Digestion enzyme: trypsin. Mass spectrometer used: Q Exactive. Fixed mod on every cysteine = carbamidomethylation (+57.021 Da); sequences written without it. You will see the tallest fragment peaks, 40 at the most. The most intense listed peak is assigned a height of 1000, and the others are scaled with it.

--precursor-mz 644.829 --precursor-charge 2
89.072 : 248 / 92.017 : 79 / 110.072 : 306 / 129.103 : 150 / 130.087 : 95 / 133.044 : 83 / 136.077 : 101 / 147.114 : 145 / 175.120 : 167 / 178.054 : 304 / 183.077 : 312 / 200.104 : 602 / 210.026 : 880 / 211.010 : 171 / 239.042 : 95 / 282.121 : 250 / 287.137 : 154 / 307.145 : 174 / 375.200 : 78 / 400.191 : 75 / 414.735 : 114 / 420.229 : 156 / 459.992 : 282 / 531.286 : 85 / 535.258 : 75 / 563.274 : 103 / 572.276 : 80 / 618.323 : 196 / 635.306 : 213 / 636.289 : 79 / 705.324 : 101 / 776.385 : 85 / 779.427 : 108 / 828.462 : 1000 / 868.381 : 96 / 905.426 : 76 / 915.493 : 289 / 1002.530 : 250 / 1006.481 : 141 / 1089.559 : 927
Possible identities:
1. AQSSSPISGVAER - confident
Modifications: none | Chemical formula: C52H89N17O21 | Explained intensity: 47% | Bond coverage: 8 of 12 | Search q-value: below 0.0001 | Residues the ladder does not order: A1-Q2, P6-I7, G9-V10, A11-E12
Annotation: y8 828.462 | y11 1089.559 | b2 200.104 | b2-NH3 183.077 | y9 915.493 | y10 1002.530 | y6 618.323 | y1 175.120 | b3 287.137 | y8 2+ 414.735 | y5 531.286 | y3 375.200
Looks chimeric with: SGHTEAAVDLCK, charge 2, m/z 644.30; its peaks: y1 147.114 | b3 282.121 | y2 307.145 | y3 420.229 | y4 535.258 | b9 868.381